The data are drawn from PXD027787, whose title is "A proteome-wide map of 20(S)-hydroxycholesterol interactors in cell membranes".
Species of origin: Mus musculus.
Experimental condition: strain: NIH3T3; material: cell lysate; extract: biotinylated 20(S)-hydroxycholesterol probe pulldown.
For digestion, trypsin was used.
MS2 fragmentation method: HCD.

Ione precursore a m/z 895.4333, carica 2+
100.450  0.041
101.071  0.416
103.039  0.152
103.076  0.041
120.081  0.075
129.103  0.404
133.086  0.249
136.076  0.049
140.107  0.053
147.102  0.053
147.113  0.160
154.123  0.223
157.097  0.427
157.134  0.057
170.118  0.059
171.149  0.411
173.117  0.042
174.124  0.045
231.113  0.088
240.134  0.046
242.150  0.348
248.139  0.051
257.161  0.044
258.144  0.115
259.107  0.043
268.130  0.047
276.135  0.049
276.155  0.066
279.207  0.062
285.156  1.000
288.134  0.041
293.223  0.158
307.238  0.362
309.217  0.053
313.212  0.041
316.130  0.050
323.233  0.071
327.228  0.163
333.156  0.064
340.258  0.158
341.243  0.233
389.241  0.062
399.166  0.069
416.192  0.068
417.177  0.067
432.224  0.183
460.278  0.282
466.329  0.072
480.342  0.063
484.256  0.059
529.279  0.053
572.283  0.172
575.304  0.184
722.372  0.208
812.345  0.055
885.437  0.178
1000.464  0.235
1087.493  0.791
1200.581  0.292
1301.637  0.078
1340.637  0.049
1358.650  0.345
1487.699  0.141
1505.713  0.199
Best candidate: (carb)-IQFGTLSDYFDALEK
Certainty: probable
Next best: none close
Modifications: carbamylation on the N-terminus
Bond coverage: 14 of 14
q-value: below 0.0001
From protein: Alpha-mannosidase 2 (Man2a1, P27046)
Protein positions: 458-472
Protein's organism: Mus musculus
Neutral mass: 1788.852 Da
Labelled peaks: 101.071 = imm. Q | 120.081 = imm. F | 129.103 = a1 | 136.076 = imm. Y | 147.113 = y1 | 157.097 = b1 | 248.139 = internal QF-CO | 257.161 = a2 | 258.144 = y2-H2O | 268.130 = b2-NH3 | 276.135 = internal QF | 276.155 = y2 | 285.156 = b2 | 333.156 = internal QFG | 389.241 = y3 | 432.224 = b3 | 460.278 = y4 | 572.283 = b5-H2O | 575.304 = y5 | 722.372 = y6 | 885.437 = y7 | 1000.464 = y8 | 1087.493 = y9 | 1200.581 = y10 | 1301.637 = y11 | 1340.637 = y12-H2O | 1358.650 = y12 | 1487.699 = y13-H2O | 1505.713 = y13